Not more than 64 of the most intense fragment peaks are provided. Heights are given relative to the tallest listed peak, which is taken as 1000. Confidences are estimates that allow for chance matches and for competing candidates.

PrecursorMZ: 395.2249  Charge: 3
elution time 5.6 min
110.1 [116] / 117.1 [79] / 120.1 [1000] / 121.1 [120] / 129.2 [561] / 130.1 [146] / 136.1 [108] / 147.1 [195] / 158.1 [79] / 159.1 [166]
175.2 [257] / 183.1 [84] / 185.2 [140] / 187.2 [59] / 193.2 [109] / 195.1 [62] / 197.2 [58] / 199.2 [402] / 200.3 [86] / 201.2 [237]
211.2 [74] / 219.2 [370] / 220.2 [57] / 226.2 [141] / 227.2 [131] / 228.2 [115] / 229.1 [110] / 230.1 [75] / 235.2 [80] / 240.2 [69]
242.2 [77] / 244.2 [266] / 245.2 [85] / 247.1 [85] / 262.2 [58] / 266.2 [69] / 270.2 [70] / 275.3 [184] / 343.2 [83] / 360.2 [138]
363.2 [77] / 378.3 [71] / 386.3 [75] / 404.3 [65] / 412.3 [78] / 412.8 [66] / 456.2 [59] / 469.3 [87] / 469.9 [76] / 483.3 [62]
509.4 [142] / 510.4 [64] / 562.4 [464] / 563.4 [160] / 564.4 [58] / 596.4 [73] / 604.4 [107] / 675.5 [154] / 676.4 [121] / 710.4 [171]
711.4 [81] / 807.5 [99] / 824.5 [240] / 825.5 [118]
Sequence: FVINNSPHKK - very strong
Share of listed intensity explained: 44%
Bonds covered: 8 of 9
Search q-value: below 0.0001
Species: Nitrosopumilus maritimus
Neutral mass: 1182.653 Da
Order taken from the database: F1-V2
Annotation: {"Imm-H": 110.1, "Imm-F": 120.1, "y(1)-H2O": 129.2, "y(1)": 147.1, "a(2)": 219.2, "b(2)": 247.1, "y(2)": 275.3, "b(3)": 360.2, "y(3)": 412.3, "y(7)++": 412.8, "y(8)++": 469.3, "y(4)": 509.4, "y(4) isotope": 510.4, "y(5)": 596.4, "b(6)": 675.5, "y(6)": 710.4, "y(6) isotope": 711.4, "y(7)-NH3": 807.5, "y(7)": 824.5, "y(7) isotope": 825.5}

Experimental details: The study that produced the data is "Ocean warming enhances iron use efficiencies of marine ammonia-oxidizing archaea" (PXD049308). Source organism: Nitrosopumilus maritimus SCM1. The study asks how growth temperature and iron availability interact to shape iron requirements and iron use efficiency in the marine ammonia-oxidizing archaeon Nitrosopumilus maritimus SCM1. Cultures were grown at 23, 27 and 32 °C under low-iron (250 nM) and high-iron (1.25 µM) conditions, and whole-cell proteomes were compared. Enzymatic digestion was performed using trypsin. Note that the instrument was Orbitrap Fusion. Expect fragment mass errors of up to 0.5 m/z.